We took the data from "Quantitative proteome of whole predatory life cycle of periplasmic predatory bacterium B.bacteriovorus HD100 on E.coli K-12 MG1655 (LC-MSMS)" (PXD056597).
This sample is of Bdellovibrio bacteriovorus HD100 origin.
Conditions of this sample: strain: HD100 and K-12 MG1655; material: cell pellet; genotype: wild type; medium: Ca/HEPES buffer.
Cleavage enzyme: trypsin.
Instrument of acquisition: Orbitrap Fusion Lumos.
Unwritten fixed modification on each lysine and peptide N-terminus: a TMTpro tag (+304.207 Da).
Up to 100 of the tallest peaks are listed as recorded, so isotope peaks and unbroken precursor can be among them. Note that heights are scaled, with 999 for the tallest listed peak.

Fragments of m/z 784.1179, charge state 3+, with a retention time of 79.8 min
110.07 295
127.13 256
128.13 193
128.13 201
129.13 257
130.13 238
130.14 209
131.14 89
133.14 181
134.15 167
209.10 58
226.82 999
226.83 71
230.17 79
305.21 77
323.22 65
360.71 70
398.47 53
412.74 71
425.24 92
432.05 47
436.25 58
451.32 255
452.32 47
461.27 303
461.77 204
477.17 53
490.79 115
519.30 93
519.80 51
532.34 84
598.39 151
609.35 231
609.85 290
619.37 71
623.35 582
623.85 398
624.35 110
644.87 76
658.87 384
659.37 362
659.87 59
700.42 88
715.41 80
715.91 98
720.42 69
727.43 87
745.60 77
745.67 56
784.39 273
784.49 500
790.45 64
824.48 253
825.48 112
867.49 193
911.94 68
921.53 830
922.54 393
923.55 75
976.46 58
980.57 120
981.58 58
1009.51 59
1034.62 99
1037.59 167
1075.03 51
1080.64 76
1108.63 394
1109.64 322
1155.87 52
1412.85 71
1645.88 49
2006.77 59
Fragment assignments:
451.32 → y1
598.39 → y2
727.43 → y3
824.48 → y4
412.74 → y4++
921.53 → y5
461.27 → y5++
1034.62 → y6
619.37 → b3
720.42 → b4
867.49 → b5
980.57 → b6
1037.59 → b7
1108.63 → b8
623.35 → b9++
658.87 → b10++
715.41 → b11++
1080.64 → a8
209.10 → int(AH)
110.07 → imm. H
305.21 → intact tag
127.13 → reporter ion
128.13 → reporter ion
128.13 → reporter ion
129.13 → reporter ion
130.13 → reporter ion
130.14 → reporter ion
131.14 → reporter ion
133.14 → reporter ion
134.15 → reporter ion
452.32 → y1 M+1
461.77 → y5++ M+1
623.85 → b9++ M+1
624.35 → b9++ M+2
659.37 → b10++ M+1
659.87 → b10++ M+2
715.91 → b11++ M+1
825.48 → y4 M+1
922.54 → y5 M+1
923.55 → y5 M+2
1109.64 → b8 M+1
Candidate sequences:
- TVNTFLGAHALPPEFK	99%
PTMs: only the fixed ones; Molecular formula: C98[13C]14H174N22[15N]4O28; Calculated monoisotopic mass: 2349.3342 Da; Matched intensity: 68%; Organism: Bdellovibrio bacteriovorus; Residues whose order the peaks leave open: T1-N3